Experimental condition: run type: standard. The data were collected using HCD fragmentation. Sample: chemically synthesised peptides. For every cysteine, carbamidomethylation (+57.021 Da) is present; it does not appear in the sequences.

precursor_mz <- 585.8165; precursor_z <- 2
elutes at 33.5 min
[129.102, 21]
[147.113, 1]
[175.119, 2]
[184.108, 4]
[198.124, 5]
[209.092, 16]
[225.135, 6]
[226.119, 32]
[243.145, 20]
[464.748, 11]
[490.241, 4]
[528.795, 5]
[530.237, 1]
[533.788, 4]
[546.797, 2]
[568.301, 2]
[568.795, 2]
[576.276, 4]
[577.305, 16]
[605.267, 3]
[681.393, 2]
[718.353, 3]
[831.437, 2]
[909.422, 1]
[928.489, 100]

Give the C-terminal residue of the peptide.
R (arginine).

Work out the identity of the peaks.
y1 at 175.119, b2-H2O at 225.135, b2-NH3 at 226.119, b2 at 243.145, y7++ at 464.748, y3 at 490.241, y8++ at 528.795, prec-NH3++ at 577.305, y4 at 605.267, b6 at 681.393, y5 at 718.353, y6 at 831.437, y7 at 928.489

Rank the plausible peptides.
NKPLLDWER 99%